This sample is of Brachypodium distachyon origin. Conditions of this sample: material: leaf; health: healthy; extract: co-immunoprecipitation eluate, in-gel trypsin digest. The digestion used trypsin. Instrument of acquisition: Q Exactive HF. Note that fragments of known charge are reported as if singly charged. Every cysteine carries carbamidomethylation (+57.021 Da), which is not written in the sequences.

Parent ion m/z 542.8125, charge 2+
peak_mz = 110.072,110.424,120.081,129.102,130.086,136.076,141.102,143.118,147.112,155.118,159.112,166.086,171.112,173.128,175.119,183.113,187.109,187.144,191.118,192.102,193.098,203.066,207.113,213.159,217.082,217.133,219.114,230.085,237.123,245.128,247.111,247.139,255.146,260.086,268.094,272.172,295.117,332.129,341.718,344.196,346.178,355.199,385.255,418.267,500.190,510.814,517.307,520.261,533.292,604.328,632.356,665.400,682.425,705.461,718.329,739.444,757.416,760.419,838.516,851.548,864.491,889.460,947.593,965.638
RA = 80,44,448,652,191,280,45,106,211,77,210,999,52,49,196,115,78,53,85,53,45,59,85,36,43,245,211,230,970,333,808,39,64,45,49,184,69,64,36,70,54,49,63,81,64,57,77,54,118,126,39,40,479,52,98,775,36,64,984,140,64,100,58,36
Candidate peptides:
1. VM[+15.9949]VGPTVLPR	secure, 99%
Modified residues: oxidation on M2
Precursor error: -0.6 ppm
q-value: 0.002
Protein match: Beta-hexosaminidase (LOC100827516, I1H7Z8)
Measured neutral mass: 1083.610 Da
Identified fragments: {"y1": 175.119, "b2-CH4SO": 183.113, "a2": 219.114, "b2": 247.111, "y2-NH3": 255.146, "y2": 272.172, "y6++": 341.718, "b3": 346.178, "internal-VGPT": 355.199, "y3": 385.255, "p-CH4SO++": 510.814, "y6-NH3": 665.400, "y6": 682.425, "y7": 739.444, "y8": 838.516}